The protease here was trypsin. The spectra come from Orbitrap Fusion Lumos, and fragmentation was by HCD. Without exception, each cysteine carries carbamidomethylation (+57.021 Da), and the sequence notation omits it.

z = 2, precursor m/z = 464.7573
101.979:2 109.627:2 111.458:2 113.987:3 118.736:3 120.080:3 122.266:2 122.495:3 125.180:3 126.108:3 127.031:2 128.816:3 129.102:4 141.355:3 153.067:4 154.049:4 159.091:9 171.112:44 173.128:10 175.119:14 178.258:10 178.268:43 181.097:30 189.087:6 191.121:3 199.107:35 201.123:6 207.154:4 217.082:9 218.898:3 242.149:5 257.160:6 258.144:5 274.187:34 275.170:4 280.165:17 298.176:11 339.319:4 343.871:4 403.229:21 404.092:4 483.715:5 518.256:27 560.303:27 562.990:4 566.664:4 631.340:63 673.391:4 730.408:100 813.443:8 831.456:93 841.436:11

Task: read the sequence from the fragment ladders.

A neutral mass of 927.500 Da follows from the precursor at m/z 464.7573 with charge 2+.

y ladder, starting at 19.018 for water plus a proton, read from the C-terminus:
y1 175.119: +156.101 = R
y2 274.187: +99.068 = V
y3 403.229: +129.042 = E
y4 518.256: +115.027 = D
y5 631.340: +113.084 = L/I
y6 730.408: +99.068 = V
y7 831.456: +101.048 = T
From the last y ion to the whole peptide (MH+): 97.05 = P

b-ion series, N-terminus onward, starting at 1.007 (a proton):
b2 199.107: +198.100 = a mass that would fit P + T
b3 298.176: +99.069 = V

We match the spectrum to PTVIDEVR, calculated mass 927.503 Da. Telling L from I takes more than these masses.

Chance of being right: 99%
Ion assignments:
- a2, 171.112
- internal-TV-CO, 173.128
- y1, 175.119
- b2-H2O, 181.097
- b2, 199.107
- internal-TV, 201.123
- y2-NH3, 257.160
- y2, 274.187
- b3-H2O, 280.165
- b3, 298.176
- y3, 403.229
- y4, 518.256
- y5, 631.340
- y6, 730.408
- y7-H2O, 813.443
- y7, 831.456